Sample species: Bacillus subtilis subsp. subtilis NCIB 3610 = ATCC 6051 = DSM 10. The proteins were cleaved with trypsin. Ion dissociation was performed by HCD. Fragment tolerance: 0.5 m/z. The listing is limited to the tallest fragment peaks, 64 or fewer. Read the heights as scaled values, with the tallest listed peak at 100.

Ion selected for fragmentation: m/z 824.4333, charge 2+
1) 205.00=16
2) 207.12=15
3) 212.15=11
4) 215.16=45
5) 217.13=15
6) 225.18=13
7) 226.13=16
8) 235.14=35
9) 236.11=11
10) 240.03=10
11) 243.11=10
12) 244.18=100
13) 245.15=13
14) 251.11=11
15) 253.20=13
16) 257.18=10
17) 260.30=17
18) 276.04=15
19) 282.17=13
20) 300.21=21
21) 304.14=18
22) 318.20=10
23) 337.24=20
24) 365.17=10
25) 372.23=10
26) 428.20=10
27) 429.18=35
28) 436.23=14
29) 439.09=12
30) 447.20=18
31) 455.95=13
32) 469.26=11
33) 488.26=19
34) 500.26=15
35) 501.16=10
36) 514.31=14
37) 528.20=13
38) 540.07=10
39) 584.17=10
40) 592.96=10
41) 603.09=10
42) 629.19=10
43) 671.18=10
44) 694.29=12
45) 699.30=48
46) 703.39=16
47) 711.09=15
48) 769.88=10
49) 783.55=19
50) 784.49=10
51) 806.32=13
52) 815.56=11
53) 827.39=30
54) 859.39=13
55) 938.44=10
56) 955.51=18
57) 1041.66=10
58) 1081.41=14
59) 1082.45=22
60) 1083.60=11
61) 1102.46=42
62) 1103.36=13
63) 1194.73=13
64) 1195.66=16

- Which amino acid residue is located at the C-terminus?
  Lysine, K.

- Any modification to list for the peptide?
  Yes. Modification list: oxidation on M4.

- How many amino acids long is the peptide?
  It contains 14 residues.

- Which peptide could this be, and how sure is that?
  EIGM(+15.99)VFQKPNPFPK
Match probability: 0.99
Lower-ranked matches: nothing close

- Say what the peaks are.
  215.16: a2 | 225.18: b2-H2O | 243.11: b2 | 244.18: y2 | 282.17: b3-H2O | 300.21: b3 | 429.18: b4-H2O | 447.20: b4 | 488.26: y4 | 528.20: b5-H2O | 699.30: y6 | 815.56: precursor-H2O²⁺ | 827.39: y7 | 938.44: y8-NH3 | 955.51: y8 | 1102.46: y9 | 1103.36: y9 13C

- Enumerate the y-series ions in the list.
  y2, y4, y6, y7, y8 and y9.

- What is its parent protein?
  Phosphate import ATP-binding protein PstB 2 (pstB2, P46341), residues 104 to 117.

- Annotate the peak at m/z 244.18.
  You are looking at y2 at m/z 244.18, which corresponds to the last 2 residues (PK), charge 1+.